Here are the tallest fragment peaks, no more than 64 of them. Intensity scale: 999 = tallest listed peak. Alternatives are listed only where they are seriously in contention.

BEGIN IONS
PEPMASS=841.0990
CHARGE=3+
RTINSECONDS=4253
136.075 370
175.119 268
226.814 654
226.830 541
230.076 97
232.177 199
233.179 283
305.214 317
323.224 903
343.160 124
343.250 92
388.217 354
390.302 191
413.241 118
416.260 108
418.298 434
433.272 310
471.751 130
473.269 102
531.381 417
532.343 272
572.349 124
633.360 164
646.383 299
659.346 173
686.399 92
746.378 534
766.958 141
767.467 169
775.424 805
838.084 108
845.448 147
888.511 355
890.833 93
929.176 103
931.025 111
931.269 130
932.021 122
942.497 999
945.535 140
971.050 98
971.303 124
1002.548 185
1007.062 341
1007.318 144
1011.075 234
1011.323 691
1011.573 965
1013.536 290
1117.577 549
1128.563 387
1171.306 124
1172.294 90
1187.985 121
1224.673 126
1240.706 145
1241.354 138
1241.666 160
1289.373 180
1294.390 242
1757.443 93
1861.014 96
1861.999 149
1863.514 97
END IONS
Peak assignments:
y10	942.497
b4	775.424
b8	1117.577
y8	746.378
y12	1128.563
immonium Y	136.075
b5	888.511
tag ion	305.214
b1	433.272
b3	646.383
y11	1013.536
b2	532.343
y1	175.119
b7	1002.548
y7	659.346
y9	845.448
b6	945.535
y10 2+	471.751
int. VNE	343.160
y4	416.260
int. GGD	230.076
Sequence: [TMTpro]-QVNELGGDYLDAPVSGGEIGAR (almost certain, 99%)
Chemical formula: C102[13C]7H174N28[15N]2O38; Theoretical neutral mass: 2520.2781 Da; Precursor mass error: -1.2 ppm; Explained intensity: 41%; Cleavages seen: 16 of 21; Neutral mass: 2520.275 Da; Order not fixed by the main ion series: Y9-L10, G16-E18, I19-A21

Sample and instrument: Proteolytic enzyme: trypsin. Tandem mass spectra were obtained on Orbitrap Fusion Lumos.